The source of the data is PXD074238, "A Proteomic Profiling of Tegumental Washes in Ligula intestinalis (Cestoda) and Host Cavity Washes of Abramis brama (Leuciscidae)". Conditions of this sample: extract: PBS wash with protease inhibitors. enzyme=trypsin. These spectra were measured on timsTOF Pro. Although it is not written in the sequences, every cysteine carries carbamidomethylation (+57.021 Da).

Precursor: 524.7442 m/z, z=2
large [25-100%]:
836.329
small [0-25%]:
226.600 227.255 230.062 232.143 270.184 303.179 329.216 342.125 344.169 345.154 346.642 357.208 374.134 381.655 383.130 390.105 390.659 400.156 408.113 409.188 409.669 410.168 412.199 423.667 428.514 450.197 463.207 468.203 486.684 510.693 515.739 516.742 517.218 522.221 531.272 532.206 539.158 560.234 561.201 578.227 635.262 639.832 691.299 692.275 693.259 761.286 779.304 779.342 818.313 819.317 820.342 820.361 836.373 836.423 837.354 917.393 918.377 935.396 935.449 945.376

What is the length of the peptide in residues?
Residues: 11.

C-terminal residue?
It is arginine (R).

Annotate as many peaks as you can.
y2 +GR (232.143); y3 +A (303.179); y4 +C (463.207); y5 +D (578.227); y6 +G (635.262); y7 +G (692.275); y7 2+ (346.642); y8 +S (779.304); y9 +G (836.329); y10 +V (935.396); y10 2+ (468.203); b3 +LVG (270.184); b4 +S (357.208); y5-H2O (560.234); y5-NH3 (561.201); y8-H2O (761.286); y9-H2O (818.313); y9-NH3 (819.317); y9-H2O 2+ (409.669); y10-H2O (917.393); y10-NH3 (918.377); a4 (329.216); precursor-H2O 2+ (515.739); internal-GGDC (390.105)

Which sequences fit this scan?
LVGSGGDCAGR (almost certain)

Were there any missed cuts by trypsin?
It has none.

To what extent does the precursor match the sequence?
The theoretical m/z is 524.7456, which gives an error of -2.8 ppm.

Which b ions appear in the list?
b3 and b4.

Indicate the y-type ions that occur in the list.
y2, y3, y4, y5, y6, y7, y8, y9 and y10.